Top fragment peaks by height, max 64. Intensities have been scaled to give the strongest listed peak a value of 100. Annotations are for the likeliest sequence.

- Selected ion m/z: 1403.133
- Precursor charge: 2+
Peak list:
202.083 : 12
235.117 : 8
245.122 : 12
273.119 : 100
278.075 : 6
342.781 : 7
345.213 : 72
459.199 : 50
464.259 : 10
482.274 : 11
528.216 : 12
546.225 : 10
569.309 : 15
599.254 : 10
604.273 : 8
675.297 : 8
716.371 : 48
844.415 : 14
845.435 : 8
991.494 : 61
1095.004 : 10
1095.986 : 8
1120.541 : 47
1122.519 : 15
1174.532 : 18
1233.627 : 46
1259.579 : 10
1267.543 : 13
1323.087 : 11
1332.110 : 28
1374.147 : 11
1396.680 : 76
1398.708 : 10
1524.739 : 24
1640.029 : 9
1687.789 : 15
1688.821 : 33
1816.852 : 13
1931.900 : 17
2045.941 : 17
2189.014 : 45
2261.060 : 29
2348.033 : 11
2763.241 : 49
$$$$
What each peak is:
m/z 345.21: y3 +PTK
m/z 482.27: y4 +H
m/z 569.31: y5 +S
m/z 716.37: y6 +F
m/z 844.42: y7 +Q
m/z 991.49: y8 +F
m/z 1120.54: y9 +E
m/z 1233.63: y10 +L
m/z 1396.68: y11 +Y
m/z 1524.74: y12 +Q
m/z 1687.79: y13 +Y
m/z 2189.01: y18
m/z 1095.00: y18²⁺
m/z 202.08: b2 +(+43.01)-TG
m/z 273.12: b3 +A
m/z 459.20: b4 +W
m/z 546.23: b5 +S
m/z 464.26: y4-H2O
m/z 528.22: b5-H2O
m/z 599.25: b6-H2O
m/z 245.12: a3
m/z 235.12: int HP
Call: (+43.01)-TGAWSAGSNDQYQYLEFQFSHPTK
Conf.: high
Not ruled out: none found
Mods: carbamylation on the N-terminus | Theoretical neutral mass: 2804.2467 Da | Bonds covered: 16 of 23 | Organism: Nematostella vectensis | Observed mass: 2804.251 Da

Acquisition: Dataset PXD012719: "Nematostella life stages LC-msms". The sample was prepared from Nematostella vectensis. Protein digestion was performed with trypsin. Analysis was carried out on Q Exactive. Fragments with a clear isotope pattern were recalculated as singly charged ions.